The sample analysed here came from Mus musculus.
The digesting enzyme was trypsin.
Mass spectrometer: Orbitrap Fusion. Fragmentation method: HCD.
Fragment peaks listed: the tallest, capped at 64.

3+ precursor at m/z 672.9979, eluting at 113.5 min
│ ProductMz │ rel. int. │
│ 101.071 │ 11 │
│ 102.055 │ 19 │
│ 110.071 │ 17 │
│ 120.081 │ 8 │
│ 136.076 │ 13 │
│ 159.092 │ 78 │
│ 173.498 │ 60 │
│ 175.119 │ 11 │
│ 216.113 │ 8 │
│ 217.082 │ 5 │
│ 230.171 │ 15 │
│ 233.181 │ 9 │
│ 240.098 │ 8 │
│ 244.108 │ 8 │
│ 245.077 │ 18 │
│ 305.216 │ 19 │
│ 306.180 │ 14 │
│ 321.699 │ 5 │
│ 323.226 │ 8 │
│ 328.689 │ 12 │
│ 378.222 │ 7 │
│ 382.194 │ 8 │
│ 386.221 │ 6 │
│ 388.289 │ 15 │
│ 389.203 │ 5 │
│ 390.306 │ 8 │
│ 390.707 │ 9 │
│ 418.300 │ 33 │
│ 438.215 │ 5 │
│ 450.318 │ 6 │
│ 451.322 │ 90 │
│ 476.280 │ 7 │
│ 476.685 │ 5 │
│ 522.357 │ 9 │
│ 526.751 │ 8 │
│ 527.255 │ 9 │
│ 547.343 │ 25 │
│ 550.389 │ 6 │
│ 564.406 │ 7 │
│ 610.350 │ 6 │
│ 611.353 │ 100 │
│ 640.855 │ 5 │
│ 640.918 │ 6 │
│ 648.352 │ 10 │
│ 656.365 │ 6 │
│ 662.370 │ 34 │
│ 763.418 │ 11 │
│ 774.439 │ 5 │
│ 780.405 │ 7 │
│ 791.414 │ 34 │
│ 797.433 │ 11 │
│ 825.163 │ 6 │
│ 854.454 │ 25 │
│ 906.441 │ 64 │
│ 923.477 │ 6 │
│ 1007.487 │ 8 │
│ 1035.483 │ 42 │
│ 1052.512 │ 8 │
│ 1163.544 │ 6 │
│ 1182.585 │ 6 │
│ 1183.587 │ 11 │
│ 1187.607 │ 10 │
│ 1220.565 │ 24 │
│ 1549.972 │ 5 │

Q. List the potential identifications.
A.
- (+304.21)-IEDEDEQGWC(+57.02)K(+304.21) (99%)

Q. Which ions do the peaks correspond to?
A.
101.07,Imm-Q
102.06,Imm-E
159.09,Imm-W
216.11,int(GW-CO)
217.08,int(ED-CO)
244.11,int(GW)
245.08,int(ED)
305.22,tag ion
306.18,y2²⁺
390.31,a1
390.71,y3-NH3²⁺
418.30,b1
451.32,y1
547.34,b2
611.35,y2
662.37,b3
763.42,a4
780.41,y3-NH3
791.41,b4
797.43,y3
854.45,y4
906.44,b5
1007.49,a6
1035.48,b6
1163.54,b7
1220.57,b8

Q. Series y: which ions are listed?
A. y1, y2, y3 and y4.

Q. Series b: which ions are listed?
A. b1, b2, b3, b4, b5, b6, b7 and b8.

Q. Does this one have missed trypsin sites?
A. None.